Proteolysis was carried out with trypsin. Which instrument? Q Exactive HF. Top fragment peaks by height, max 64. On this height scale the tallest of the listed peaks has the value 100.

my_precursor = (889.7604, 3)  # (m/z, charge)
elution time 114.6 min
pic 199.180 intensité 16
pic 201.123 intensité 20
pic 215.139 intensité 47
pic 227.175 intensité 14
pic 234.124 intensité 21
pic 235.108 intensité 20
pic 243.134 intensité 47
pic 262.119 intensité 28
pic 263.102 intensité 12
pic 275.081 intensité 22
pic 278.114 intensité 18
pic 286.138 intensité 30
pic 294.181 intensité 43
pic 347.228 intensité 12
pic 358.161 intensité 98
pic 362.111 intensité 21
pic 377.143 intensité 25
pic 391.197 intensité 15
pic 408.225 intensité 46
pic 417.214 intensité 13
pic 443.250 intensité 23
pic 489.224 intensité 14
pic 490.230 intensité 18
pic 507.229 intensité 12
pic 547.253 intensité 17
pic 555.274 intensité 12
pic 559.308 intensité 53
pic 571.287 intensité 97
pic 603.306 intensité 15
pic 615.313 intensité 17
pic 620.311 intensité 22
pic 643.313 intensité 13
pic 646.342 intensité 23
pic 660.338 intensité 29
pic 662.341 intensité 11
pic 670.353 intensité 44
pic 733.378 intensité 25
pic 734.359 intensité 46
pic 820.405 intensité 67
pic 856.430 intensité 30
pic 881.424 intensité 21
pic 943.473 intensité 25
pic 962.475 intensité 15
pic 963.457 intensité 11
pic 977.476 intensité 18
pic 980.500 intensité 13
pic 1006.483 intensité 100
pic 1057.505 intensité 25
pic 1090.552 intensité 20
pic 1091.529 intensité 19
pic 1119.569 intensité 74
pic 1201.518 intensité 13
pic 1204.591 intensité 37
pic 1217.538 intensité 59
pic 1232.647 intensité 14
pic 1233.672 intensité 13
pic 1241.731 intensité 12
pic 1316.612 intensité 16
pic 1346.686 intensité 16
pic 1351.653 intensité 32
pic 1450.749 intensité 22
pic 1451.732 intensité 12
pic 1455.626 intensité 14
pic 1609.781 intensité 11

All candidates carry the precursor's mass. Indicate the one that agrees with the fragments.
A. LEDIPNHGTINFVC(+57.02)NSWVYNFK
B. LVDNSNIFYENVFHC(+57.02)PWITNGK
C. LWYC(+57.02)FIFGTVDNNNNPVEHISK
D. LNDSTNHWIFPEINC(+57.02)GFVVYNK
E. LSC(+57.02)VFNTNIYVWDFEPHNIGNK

Option A. Matched b and y fragment ions: 16 for A, 2 for B, 1 for C, 1 for D and 1 for E.

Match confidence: 99%
Peak identities: 215.139 is a2, 234.124 is internal NF-28, 243.134 is b2, 262.119 is internal NF, 275.081 is internal C(+57.02)N, 278.114 is internal YN, 294.181 is y2, 358.161 is b3, 362.111 is internal C(+57.02)NS, 391.197 is y3-17, 408.225 is y3, 507.229 is internal PNHGT, 571.287 is y4, 620.311 is internal PNHGTI, 670.353 is y5, 856.430 is y6, 943.473 is y7, 977.476 is b9, 1057.505 is y8, 1090.552 is b10, 1204.591 is b11, 1217.538 is y9, 1316.612 is y10, 1351.653 is b12, 1450.749 is b13
Further peaks fit a co-eluting peptide: AVDFNIIWSSSPDSLK (2+), giving 286.138 is b3, 347.228 is y3, 547.253 is b5, 559.308 is y5, 646.342 is y6, 660.338 is b6, 820.405 is y8, 1006.483 is y9, 1119.569 is y10, 1232.647 is y11, 1346.686 is y12